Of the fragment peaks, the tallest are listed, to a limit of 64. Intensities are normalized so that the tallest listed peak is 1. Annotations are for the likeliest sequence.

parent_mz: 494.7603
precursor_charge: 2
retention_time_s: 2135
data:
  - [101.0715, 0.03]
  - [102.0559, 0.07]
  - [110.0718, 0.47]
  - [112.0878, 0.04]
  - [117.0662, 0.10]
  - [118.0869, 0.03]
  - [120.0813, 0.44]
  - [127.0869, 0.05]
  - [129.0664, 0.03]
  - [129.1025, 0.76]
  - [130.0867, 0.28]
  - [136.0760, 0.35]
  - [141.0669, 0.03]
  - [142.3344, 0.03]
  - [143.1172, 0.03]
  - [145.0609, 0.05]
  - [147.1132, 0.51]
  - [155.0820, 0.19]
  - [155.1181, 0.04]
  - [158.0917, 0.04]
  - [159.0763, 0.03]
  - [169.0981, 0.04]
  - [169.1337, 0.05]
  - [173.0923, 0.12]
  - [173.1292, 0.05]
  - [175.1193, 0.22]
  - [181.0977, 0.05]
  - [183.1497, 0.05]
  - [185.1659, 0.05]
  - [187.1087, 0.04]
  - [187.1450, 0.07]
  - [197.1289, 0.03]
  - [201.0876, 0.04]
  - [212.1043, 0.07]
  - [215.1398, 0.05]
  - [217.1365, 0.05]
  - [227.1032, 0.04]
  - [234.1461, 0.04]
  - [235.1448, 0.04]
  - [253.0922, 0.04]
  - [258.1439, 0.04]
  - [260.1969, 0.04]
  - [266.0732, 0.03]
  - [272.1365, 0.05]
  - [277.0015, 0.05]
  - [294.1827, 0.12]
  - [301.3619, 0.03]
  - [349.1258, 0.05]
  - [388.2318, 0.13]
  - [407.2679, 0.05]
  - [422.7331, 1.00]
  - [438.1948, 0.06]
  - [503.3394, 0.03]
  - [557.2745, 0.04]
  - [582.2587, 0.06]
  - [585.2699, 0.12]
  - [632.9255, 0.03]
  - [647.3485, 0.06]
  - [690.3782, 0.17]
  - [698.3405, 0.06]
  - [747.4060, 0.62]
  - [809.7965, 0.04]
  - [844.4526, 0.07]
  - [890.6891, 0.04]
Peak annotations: 147.1132 y1, 260.1969 y2, 407.2679 y3, 690.3782 y6, 747.4060 y7, 844.4526 y8, 422.7331 y8^2, 145.0609 b2, 582.2587 b7, 129.1025 y1-H2O, 130.0867 y1-NH3, 117.0662 a2, 127.0869 PG-CO internal, 155.0820 PG internal, 212.1043 PGG internal, 227.1032 PE internal, 585.2699 PGGPEF internal, 102.0559 Imm-E, 120.0813 Imm-F
Peptide call: GSPGGPEFLK
Est. probability: 0.99
Chemical formula: C45H69N11O14
Calculated monoisotopic mass: 987.5025 Da
Protein: FLYWCH-type zinc finger-containing protein 1 (FLYWCH1, Q4VC44)
Neutral mass: 987.506 Da

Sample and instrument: Sample: Homo sapiens. Experimental condition: strain: K562; genotype: expressing GFP-RING1B; treatment: vehicle (DMSO); extract: GFP-Trap pull-down. Enzymatic digestion was performed using trypsin. Note that the data were acquired on Q Exactive with HCD fragmentation.